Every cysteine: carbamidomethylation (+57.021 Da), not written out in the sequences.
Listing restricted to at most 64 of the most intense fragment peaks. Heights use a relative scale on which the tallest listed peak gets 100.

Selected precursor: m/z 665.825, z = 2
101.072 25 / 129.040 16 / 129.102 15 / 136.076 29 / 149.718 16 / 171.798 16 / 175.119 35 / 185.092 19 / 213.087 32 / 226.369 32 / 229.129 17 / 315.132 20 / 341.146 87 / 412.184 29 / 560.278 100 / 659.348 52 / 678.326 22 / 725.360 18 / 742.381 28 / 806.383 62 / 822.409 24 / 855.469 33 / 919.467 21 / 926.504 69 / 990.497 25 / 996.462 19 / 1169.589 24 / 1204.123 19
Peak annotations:
m/z 175.12: y1
m/z 678.33: y5
m/z 806.38: y6
m/z 919.47: y7
m/z 990.50: y8
m/z 213.09: b2
m/z 341.15: b3
m/z 412.18: b4
m/z 742.38: y6-CH4SO
m/z 855.47: y7-CH4SO
m/z 926.50: y8-CH4SO
m/z 1169.59: y10-CH4SO
m/z 185.09: a2
m/z 315.13: internal DQA
m/z 101.07: immonium Q
Possible sequences:
- PDQALQQM(+15.99)LDR | very high, 99%
Modifications: oxidation on M8
Elemental formula: C54H91N17O20S
Theoretical neutral mass: 1329.6347 Da
Explained intensity: 59%
Protein: E3 ubiquitin-protein ligase MARCHF5 (Marchf5, Q3KNM2)
Residues: 2-12
Measured neutral mass: 1329.635 Da
Order taken from the database: P1-D2, Q7-D10

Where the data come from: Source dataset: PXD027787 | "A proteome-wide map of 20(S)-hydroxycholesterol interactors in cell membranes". The sample under study is from Mus musculus. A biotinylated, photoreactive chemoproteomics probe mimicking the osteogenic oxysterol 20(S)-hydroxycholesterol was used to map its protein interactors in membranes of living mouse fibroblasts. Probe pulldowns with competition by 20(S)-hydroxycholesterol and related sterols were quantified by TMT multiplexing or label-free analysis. Sample conditions: strain: NIH3T3; material: cell lysate; extract: biotinylated 20(S)-hydroxycholesterol probe pulldown. Enzyme used for proteolysis: trypsin. Fragmented using HCD.